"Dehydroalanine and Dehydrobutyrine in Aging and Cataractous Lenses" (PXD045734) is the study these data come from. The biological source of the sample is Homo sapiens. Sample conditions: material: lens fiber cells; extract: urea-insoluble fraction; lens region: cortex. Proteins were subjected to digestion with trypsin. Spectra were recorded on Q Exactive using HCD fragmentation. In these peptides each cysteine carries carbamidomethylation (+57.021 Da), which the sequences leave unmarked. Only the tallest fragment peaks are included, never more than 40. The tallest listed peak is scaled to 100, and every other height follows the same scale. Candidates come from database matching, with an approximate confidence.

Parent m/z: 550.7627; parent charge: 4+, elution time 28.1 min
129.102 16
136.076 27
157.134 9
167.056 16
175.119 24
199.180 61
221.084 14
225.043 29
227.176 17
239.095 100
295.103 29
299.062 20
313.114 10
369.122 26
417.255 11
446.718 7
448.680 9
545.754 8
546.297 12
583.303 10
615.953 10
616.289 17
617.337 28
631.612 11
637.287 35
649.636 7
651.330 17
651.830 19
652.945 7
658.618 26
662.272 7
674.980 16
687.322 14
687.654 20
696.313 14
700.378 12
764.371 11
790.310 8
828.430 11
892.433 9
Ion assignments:
y1 +R 175.119
y3 +KN 417.255
y4 +E 546.297
y5 +A 617.337
y6 +M[Oxidation] 764.371
y7 +Q 892.433
y7^2+ 446.718
y15^3+ 658.618
y16^3+ +L 696.313
b2 +IL 227.176
y6-CH4SO 700.378
y7-CH4SO 828.430
a2 199.180
Y immonium 136.076
Putative peptide: ILNEM[Oxidation]RDQYEQM[Oxidation]AEKNR - secure, 99%
Mods: oxidation on M5 and oxidation on M12
Formula: C89H146N28O33S2
Theoretical neutral mass: 2199.0049 Da
Matched intensity: 36%
Source protein: Keratin, type I cytoskeletal 16 (KRT16, P08779)
Position in protein: 285-301
Species: Homo sapiens
Neutral mass: 2199.022 Da